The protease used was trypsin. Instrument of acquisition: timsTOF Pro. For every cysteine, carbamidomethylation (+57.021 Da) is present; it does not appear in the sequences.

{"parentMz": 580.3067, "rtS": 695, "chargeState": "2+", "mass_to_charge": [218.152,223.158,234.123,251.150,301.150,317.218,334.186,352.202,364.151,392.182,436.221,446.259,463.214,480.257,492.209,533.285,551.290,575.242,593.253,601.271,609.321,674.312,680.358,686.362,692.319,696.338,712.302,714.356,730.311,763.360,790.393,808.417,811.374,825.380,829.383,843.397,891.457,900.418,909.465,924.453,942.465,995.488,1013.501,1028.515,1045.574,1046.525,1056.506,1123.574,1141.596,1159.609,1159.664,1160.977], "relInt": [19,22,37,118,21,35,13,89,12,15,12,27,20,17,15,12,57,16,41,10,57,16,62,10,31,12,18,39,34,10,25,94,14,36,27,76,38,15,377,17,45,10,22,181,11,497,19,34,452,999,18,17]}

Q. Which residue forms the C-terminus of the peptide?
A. Lysine (K)

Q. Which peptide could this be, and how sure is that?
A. {"IHTQAYEVAK": "almost certain"}

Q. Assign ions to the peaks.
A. 218.152 is y2, 223.158 is a2, 251.150 is b2, 301.150 is internal-TQA, 317.218 is y3, 334.186 is b3-H2O, 352.202 is b3, 364.151 is internal-AYE, 392.182 is internal-YEV, 446.259 is y4, 463.214 is internal-AYEV, 480.257 is b4, 492.209 is internal-QAYE, 533.285 is b5-H2O, 551.290 is b5, 609.321 is y5, 680.358 is y6, 686.362 is a6, 696.338 is b6-H2O, 714.356 is b6, 808.417 is y7, 825.380 is b7-H2O, 843.397 is b7, 891.457 is y8-H2O, 909.465 is y8, 924.453 is b8-H2O, 942.465 is b8, 995.488 is b9-H2O, 1013.501 is b9, 1028.515 is y9-H2O, 1046.525 is y9, 1159.609 is precursor